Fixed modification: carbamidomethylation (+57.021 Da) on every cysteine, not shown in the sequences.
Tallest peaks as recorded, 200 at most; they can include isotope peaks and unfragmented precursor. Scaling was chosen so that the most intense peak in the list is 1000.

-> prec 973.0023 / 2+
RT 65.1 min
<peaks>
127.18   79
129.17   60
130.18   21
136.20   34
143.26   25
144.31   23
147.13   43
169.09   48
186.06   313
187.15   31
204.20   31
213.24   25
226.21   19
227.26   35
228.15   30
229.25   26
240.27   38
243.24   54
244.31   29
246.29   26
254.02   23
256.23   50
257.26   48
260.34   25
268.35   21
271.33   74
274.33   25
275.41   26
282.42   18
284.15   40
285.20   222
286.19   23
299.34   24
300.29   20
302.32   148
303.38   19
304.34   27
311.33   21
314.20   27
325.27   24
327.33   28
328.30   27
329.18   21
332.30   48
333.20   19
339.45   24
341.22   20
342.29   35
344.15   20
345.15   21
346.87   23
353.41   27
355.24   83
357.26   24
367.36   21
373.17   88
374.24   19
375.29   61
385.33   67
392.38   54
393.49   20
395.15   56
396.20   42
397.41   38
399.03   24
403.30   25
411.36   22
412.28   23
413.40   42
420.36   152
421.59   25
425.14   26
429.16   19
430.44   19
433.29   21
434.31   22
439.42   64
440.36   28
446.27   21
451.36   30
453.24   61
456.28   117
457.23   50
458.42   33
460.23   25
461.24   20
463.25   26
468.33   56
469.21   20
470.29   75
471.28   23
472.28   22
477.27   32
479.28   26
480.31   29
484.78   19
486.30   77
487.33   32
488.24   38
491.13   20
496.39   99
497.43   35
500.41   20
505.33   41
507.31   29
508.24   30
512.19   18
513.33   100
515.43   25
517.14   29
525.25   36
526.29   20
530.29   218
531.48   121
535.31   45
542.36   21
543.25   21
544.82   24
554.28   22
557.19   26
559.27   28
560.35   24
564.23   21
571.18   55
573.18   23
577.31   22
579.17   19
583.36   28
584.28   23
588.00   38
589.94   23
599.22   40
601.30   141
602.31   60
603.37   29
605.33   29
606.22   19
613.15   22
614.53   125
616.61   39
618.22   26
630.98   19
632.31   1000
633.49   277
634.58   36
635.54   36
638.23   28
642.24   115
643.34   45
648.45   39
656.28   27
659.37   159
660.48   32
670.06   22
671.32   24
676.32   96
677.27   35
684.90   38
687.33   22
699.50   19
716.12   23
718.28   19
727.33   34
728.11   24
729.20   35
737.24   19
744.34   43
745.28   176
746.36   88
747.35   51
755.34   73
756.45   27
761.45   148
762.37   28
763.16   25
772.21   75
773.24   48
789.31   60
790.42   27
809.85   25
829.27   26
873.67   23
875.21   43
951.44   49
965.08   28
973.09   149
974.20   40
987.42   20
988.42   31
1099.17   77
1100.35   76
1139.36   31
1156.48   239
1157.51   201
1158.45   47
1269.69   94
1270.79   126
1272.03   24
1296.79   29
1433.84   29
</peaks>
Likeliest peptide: ANVK[Carbamyl]GYLGPEQLPDCLK, probability 90%
Modifications: carbamylation on K4 | Chemical formula: C85H137N23O27S | Error: +6.4 ppm | Bond coverage: 11 of 16 | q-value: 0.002 | Source protein: Malate dehydrogenase, mitochondrial (Mdh2, P08249) | Location: 75-91 | Species: Mus musculus | Observed mass: 1943.990 Da | Stretches of unproven order: A1-N2, G8-Q11, C15-L16
Annotated peaks: [(147.13, "y1"), (420.36, "y3"), (535.31, "y4"), (632.31, "y5"), (1156.48, "y10"), (1269.69, "y11"), (186.06, "b2"), (285.20, "b3"), (456.28, "b4"), (513.33, "b5"), (676.32, "b6"), (601.30, "b11++"), (169.09, "b2-NH3"), (496.39, "b5-NH3"), (659.37, "b6-NH3"), (761.45, "a7"), (745.28, "y6 or y13++"), (497.43, "b5-NH3 isotope"), (633.49, "y5 isotope"), (660.48, "b6-NH3 isotope"), (677.27, "b6 isotope"), (1157.51, "y10 isotope")]

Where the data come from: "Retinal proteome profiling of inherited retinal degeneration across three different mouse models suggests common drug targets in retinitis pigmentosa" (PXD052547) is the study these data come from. Source organism: Mus musculus. Recorded for this sample: material: retina; genotype: RhoP23H/WT heterozygous; health: retinitis pigmentosa model (autosomal dominant). The proteins had been digested by trypsin. Instrument and fragmentation method: Orbitrap Fusion Lumos, HCD. MS2 resolution: low (0.5 m/z tolerance).